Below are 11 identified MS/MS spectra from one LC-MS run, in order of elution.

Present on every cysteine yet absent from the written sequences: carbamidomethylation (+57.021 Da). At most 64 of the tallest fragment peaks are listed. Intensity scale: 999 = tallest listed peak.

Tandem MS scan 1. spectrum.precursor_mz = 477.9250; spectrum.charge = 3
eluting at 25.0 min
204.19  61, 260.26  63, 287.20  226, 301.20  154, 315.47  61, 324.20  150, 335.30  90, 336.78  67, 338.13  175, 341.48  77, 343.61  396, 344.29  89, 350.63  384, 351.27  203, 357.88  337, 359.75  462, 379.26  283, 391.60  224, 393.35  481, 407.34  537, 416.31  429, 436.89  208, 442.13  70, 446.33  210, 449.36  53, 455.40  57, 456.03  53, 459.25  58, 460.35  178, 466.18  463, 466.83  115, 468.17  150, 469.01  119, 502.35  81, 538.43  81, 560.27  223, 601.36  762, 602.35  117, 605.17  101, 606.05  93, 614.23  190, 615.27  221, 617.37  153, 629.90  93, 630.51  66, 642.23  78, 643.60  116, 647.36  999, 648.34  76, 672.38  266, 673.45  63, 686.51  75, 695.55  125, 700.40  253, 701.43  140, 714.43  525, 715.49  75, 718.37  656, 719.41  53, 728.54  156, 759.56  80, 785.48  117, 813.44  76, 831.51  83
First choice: MKEIVIASNNQGK
Confidence: 0.99
Bonds covered: 9 of 12
Species: Staphylococcus aureus
Fragment annotation: y2 (204.19) | b2 (260.26) | b5 2+ (301.20) | y6 2+ (324.20) | b6 2+ (357.88) | y7 2+ (359.75) | b7 2+ (393.35) | y8 2+ (416.31) | b8 2+ (436.89) | y4 (446.33) | y9 2+ (466.18) | b4 (502.35) | y5 (560.27) | b5 (601.36) | b5 iso1 (602.35) | b12 2+ (643.60) | y6 (647.36) | y6 iso1 (648.34) | y7-H2O (700.40) | y7-H2O iso1 (701.43) | b6 (714.43) | b6 iso1 (715.49) | y7 (718.37) | y7 iso1 (719.41) | b7 (785.48) | y8-H2O (813.44) | y8 (831.51)

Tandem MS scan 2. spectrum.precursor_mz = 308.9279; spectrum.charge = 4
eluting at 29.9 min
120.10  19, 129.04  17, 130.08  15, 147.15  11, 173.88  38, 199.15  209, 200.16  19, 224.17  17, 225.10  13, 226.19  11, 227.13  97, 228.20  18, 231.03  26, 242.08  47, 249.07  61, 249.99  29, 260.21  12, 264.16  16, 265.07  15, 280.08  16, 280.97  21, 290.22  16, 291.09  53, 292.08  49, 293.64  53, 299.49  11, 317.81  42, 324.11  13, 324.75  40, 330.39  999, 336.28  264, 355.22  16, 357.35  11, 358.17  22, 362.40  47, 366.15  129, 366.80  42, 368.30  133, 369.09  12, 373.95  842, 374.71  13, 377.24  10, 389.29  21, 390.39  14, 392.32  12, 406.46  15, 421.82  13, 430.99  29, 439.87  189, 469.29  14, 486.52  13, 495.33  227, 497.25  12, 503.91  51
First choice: LLQFPHVHNK
Confidence: 0.99
Bonds covered: 5 of 9
Species: Staphylococcus aureus
Fragment annotation: a2 (199.15) | b2 (227.13) | y5 2+ (317.81) | y8 3+ (336.28) | y6 2+ (366.15) | y9 3+ (373.95) | y7 2+ (439.87) | y8 2+ (503.91)

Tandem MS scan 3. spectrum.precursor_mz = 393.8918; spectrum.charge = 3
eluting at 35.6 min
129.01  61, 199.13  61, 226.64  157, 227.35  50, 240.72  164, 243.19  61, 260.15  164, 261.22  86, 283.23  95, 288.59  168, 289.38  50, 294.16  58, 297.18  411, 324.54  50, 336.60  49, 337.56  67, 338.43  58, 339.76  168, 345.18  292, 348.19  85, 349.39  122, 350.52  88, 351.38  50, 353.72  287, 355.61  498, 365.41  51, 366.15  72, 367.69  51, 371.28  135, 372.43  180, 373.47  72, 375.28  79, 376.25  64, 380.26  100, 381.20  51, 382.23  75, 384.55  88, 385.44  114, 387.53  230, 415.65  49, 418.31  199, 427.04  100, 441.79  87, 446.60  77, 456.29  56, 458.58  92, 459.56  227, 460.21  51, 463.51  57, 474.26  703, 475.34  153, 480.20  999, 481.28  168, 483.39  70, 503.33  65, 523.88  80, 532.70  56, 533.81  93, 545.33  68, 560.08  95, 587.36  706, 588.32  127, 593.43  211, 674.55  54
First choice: DRAHILEGLR
Confidence: 0.99
Bonds covered: 6 of 9
Fragment annotation: b4 2+ (240.72) | y5 2+ (294.16) | b5 2+ (297.18) | y3 (345.18) | b6 2+ (353.72) | y9 3+ (355.61) | b7 2+ (418.31) | y4-H2O (456.29) | y4 (474.26) | y4 iso1 (475.34) | b4 (480.20) | b4 iso1 (481.28) | b9 2+ (503.33) | y5 (587.36) | y5 iso1 (588.32) | b5 (593.43)

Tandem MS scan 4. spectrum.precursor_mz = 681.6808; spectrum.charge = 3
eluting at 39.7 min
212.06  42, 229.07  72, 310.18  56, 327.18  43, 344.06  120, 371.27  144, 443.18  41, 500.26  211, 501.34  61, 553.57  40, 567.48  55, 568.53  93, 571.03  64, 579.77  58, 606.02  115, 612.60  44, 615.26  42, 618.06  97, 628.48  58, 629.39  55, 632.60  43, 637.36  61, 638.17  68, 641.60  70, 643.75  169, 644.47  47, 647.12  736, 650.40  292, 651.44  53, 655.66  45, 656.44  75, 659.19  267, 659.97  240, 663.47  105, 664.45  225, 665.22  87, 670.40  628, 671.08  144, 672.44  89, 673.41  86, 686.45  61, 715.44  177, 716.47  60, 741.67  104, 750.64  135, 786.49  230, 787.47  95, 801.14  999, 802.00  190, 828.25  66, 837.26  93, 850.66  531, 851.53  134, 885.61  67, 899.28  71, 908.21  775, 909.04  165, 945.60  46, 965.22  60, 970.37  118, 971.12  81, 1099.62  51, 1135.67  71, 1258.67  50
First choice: NNDVTQHVSYVASKEPVR
Confidence: 0.99
Bonds covered: 14 of 17
Species: Staphylococcus aureus
Fragment annotation: b2-NH3 (212.06) | b2 (229.07) | b3-NH3 (327.18) | b3 (344.06) | y3 (371.27) | b4 (443.18) | y4 (500.26) | y4 iso1 (501.34) | y10 2+ (568.53) | b10 2+ (579.77) | y16 3+ (606.02) | y11 2+ (618.06) | y5 (628.48) | y17 3+ (643.75) | b6 (672.44) | y12 2+ (686.45) | y6 (715.44) | y6 iso1 (716.47) | y13 2+ (750.64) | y7 (786.49) | y7 iso1 (787.47) | y14 2+ (801.14) | b15 2+ (837.26) | y15 2+ (850.66) | y16 2+ (908.21) | y17 2+ (965.22) | y10 (1135.67)

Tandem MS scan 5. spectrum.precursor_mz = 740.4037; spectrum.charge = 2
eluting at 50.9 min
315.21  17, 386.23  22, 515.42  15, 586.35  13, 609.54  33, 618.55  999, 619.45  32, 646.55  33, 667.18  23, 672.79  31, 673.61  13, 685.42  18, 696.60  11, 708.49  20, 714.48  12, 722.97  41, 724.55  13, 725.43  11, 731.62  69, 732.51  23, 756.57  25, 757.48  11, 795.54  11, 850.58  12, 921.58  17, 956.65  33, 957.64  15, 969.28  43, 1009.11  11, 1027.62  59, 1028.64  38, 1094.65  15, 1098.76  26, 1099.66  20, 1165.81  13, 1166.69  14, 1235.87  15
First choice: FPHAASLAVAEAPAK
Confidence: 0.99
Bonds covered: 9 of 14
Species: Staphylococcus aureus
Fragment annotation: y4 (386.23) | y5 (515.42) | y13-H2O 2+ (609.54) | y13 2+ (618.55) | y14 2+ (667.18) | parent-H2O 2+ (731.62) | y8 (756.57) | y8 iso1 (757.48) | b8 (795.54) | y10 (956.65) | y10 iso1 (957.64) | y11 (1027.62) | y11 iso1 (1028.64) | b11 (1094.65) | y12 (1098.76) | y12 iso1 (1099.66)

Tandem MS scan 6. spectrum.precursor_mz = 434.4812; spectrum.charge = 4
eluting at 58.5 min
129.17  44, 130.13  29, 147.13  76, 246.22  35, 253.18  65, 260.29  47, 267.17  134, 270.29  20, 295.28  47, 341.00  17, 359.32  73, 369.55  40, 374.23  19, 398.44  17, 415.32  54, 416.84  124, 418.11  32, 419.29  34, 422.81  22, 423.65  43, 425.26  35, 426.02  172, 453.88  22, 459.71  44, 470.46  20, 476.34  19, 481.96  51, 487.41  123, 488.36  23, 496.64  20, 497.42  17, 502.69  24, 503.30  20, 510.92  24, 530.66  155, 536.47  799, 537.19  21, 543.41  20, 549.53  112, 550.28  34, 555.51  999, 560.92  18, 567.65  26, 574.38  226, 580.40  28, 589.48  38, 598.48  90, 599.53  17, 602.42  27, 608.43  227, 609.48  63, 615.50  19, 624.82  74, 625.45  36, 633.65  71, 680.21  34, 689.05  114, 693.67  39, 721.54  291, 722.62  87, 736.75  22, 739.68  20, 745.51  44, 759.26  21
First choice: AGFTDRKEDIDQLVK
Confidence: 0.99
Bonds covered: 8 of 14
Species: Staphylococcus aureus
Fragment annotation: y1 (147.13) | y2 (246.22) | y3 (359.32) | y4 (487.41) | y4 iso1 (488.36) | b9 2+ (510.92) | b14 3+ or y13-H2O 3+ (530.66) | y13 3+ (536.47) | y14-H2O 3+ (549.53) | y14 3+ (555.51) | y5 (602.42) | b11 2+ (624.82) | b12 2+ (689.05) | y12-H2O 2+ (721.54) | b13 2+ (745.51)

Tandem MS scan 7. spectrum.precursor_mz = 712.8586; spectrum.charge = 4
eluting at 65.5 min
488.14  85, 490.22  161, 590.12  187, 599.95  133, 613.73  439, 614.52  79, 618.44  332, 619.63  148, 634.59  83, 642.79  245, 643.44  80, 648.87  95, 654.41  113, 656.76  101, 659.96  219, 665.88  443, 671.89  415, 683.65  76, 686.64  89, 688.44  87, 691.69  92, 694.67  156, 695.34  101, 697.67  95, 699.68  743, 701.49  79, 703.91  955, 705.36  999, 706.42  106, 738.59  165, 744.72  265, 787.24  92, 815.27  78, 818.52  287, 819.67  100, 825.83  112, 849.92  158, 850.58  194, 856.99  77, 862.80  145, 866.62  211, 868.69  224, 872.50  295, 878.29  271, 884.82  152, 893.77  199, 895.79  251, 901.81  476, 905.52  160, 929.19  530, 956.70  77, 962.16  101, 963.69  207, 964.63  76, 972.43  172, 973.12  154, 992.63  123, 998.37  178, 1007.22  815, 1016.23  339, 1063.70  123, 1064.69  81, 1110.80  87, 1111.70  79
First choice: SETIRPELSNASDKVASASSLSQDEVK
Confidence: 0.99
Bonds covered: 12 of 26
Species: Staphylococcus aureus
Fragment annotation: y4 (490.22) | b11 2+ (599.95) | y5 (618.44) | y5 iso1 (619.63) | b12 2+ (643.44) | y6 (705.36) | y6 iso1 (706.42) | y7 (818.52) | y7 iso1 (819.67) | b16 2+ (849.92) | b17 2+ (893.77) | b26 3+ (901.81) | y8 (905.52) | b18 2+ (929.19) | y19 2+ (962.16) | y9 (992.63) | b20-H2O 2+ (1007.22) | b20 2+ (1016.23) | y10 or b21-H2O 2+ (1063.70)

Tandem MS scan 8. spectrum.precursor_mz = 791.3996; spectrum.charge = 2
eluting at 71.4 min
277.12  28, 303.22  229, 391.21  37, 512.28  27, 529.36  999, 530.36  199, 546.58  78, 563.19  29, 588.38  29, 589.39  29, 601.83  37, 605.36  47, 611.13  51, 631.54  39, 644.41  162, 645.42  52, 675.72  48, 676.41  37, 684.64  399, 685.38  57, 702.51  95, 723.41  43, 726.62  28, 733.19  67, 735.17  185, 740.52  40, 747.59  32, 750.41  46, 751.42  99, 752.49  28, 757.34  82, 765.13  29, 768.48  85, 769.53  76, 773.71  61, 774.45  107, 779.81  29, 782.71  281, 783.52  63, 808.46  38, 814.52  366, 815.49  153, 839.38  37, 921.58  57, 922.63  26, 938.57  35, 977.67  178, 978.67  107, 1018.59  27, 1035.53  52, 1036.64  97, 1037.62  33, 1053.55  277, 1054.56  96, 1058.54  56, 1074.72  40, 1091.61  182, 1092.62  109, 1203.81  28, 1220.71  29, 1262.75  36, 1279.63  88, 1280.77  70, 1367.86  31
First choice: LTFENYGLDPEKR
Confidence: 0.99
Bonds covered: 10 of 12
Species: Staphylococcus aureus
Fragment annotation: y2 (303.22) | y4-NH3 (512.28) | y4 (529.36) | y4 iso1 (530.36) | b5-NH3 (588.38) | b5 (605.36) | y5 (644.41) | y5 iso1 (645.42) | y11 2+ (684.64) | y12 2+ (735.17) | b6-H2O (750.41) | b6-NH3 (751.42) | b6-NH3 iso1 (752.49) | y6 (757.34) | b6 (768.48) | parent-H2O 2+ (782.71) | b7-NH3 (808.46) | y7 (814.52) | y7 iso1 (815.49) | b8-NH3 (921.58) | b8-NH3 iso1 (922.63) | b8 (938.57) | y8 (977.67) | y8 iso1 (978.67) | b9-H2O (1035.53) | b9-NH3 (1036.64) | b9-NH3 iso1 (1037.62) | b9 (1053.55) | b9 iso1 (1054.56) | y9 (1091.61) | y9 iso1 (1092.62) | y10 (1220.71) | b11-NH3 (1262.75) | b11 (1279.63) | b11 iso1 (1280.77) | y11 (1367.86)

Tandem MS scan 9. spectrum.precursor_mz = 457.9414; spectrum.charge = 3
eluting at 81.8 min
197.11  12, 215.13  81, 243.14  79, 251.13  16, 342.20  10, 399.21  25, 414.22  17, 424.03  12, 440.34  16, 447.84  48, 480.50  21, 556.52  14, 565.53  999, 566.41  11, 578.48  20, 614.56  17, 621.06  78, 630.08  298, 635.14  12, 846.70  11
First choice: LEGLITIKDIEK
Confidence: 0.90
Bonds covered: 3 of 11
Species: Staphylococcus aureus
Fragment annotation: a2 (215.13) | b2 (243.14) | y8 2+ (480.50) | y10 2+ (565.53) | y11-H2O 2+ (621.06) | y11 2+ (630.08)

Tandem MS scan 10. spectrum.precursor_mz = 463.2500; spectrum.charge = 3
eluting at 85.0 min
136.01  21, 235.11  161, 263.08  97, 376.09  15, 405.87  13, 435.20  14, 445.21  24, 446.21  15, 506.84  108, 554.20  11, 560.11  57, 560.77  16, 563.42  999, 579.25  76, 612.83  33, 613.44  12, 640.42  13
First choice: YVISDAVHIGWK
Confidence: 0.90
Bonds covered: 2 of 11
Species: Staphylococcus aureus
Fragment annotation: a2 (235.11) | b2 (263.08) | b4-H2O (445.21) | y9 2+ (506.84) | b5-H2O (560.11) | y10 2+ (563.42)

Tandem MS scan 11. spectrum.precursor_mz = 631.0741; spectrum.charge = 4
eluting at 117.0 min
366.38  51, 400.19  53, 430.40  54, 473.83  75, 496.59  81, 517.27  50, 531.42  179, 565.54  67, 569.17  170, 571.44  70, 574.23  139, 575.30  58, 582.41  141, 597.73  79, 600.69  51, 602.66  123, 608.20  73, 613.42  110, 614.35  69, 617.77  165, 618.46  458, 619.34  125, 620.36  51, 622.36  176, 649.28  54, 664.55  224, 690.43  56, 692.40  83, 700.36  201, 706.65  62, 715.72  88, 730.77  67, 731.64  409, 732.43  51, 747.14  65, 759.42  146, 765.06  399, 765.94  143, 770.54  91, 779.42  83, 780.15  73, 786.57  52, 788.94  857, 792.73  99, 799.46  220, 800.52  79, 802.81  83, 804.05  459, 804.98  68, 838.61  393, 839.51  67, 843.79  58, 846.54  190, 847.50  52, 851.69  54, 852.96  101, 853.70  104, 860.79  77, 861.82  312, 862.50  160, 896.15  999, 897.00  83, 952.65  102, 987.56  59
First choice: KDVVEEVFDDRDEVDLSTALVK
Confidence: 0.99
Bonds covered: 8 of 21
Species: Staphylococcus aureus
Fragment annotation: y7 2+ (366.38) | y4 (430.40) | y5 (531.42) | b5 (571.44) | y6 (618.46) | y6 iso1 (619.34) | y12-H2O 2+ or b17 3+ (664.55) | b6 (700.36) | y7 (731.64) | b7 (799.46) | b7 iso1 (800.52) | b14 2+ (838.61) | y8 (846.54) | y8 iso1 (847.50) | y15-H2O 2+ (852.96) | y15 2+ (861.82) | b15 2+ (896.15) | b16 2+ (952.65)

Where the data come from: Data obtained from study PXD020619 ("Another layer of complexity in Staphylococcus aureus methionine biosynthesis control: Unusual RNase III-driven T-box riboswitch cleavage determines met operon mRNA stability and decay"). Organism of origin: Staphylococcus aureus subsp. aureus str. Newman. Cleavage enzyme: trypsin. MS2 fragmentation method: CID. Fragment m/z values are accurate only to about 0.5.